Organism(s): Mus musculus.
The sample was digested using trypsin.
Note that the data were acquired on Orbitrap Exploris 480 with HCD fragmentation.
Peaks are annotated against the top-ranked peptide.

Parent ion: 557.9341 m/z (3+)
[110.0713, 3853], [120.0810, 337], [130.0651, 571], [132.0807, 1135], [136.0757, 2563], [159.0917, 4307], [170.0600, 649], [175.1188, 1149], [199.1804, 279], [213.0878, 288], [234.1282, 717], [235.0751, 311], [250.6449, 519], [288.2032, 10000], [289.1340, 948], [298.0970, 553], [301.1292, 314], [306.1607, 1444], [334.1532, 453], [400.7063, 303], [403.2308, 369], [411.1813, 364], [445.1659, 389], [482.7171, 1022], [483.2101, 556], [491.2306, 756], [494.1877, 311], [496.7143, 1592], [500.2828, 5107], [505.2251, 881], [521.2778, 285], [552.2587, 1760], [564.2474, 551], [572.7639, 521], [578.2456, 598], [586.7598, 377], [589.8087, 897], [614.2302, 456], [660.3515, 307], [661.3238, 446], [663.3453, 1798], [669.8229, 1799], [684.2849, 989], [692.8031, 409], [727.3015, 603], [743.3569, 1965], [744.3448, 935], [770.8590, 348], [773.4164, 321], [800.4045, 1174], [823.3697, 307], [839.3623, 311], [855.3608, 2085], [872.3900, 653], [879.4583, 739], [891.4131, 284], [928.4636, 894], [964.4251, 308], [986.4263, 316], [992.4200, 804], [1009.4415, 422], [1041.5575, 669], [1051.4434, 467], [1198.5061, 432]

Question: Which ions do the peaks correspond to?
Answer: 175.12 [y1] | 288.20 [y2] | 403.23 [y3] | 500.28 [y4] | 250.64 [y4++] | 663.35 [y5] | 800.40 [y6] | 400.71 [y6++] | 928.46 [y7] | 1041.56 [y8] | 521.28 [y8++] | 589.81 [y9++] | 669.82 [y10++] | 743.36 [y11++] | 334.15 [b2] | 494.19 [b3] | 872.39 [b6] | 1009.44 [b7] | 505.23 [b7++] | 586.76 [b8++] | 692.80 [b10++] | 855.36 [b6-NH3] | 992.42 [b7-NH3] | 496.71 [b7-NH3++] | 578.25 [b8-NH3++] | 684.28 [b10-NH3++] | 306.16 [a2] | 552.26 [parent-NH3+++] | 213.09 [int PD] | 298.10 [int C[Carbamidomethyl]H] | 301.13 [int HY] | 411.18 [int C[Carbamidomethyl]HI] | 445.17 [int FC[Carbamidomethyl]H] | 110.07 [imm(H)] | 120.08 [imm(F)] | 136.08 [imm(Y)] | 159.09 [imm(W)]

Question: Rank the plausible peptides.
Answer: WFC[Carbamidomethyl]HIQHYPDIR 99%

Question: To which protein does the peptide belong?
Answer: Eukaryotic translation elongation factor 1 epsilon-1 (Eef1e1, Q9D1M4), residues 145 to 156.

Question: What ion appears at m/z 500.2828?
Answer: You are looking at y4 at m/z 500.2828, which corresponds to the last 4 residues (PDIR), charge 1+.